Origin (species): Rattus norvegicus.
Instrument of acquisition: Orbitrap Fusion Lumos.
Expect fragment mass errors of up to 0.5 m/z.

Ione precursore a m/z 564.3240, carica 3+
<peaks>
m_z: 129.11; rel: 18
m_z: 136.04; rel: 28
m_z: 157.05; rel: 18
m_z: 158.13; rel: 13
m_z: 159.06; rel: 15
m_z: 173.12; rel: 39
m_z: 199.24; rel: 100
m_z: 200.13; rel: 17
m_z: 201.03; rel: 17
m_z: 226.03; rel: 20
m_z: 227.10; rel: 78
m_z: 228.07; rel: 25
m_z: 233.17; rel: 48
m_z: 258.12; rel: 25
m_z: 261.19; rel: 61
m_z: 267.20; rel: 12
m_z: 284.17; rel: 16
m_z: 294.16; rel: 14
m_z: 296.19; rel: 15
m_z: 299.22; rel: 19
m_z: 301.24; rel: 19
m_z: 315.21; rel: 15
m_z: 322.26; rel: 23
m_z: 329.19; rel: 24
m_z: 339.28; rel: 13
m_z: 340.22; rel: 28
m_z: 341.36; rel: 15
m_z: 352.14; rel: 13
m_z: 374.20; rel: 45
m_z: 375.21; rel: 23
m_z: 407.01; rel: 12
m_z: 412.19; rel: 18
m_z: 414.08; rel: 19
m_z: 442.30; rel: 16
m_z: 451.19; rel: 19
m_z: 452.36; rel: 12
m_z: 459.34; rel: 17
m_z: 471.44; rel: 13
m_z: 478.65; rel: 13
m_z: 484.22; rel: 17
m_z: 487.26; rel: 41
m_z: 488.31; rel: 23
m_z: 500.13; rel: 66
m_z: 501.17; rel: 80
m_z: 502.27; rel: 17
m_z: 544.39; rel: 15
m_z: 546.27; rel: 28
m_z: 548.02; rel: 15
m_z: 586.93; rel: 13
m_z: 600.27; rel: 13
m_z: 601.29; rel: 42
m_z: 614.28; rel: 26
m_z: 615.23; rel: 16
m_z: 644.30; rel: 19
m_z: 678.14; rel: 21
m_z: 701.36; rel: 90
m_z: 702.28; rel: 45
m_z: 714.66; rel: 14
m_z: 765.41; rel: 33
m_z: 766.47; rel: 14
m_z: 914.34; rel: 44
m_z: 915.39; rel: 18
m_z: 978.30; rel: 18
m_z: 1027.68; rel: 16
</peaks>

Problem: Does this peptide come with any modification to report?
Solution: Yes, report oxidation on M14.

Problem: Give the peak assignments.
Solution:
  451.19 y3 +EM[+15.9949]R
  678.14 y5 +LN
  765.41 y6 +S
  978.30 y9 +GGV
  546.27 y10++ +L
  227.10 b2 +LI
  340.22 b3 +I
  487.26 b4 +F
  600.27 b5 +I
  157.05 y1-H2O
  199.24 a2
  322.26 y2 or b3-H2O
  766.47 y6 13C

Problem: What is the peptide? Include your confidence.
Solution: LIIFILGGVSLNEM[+15.9949]R 99%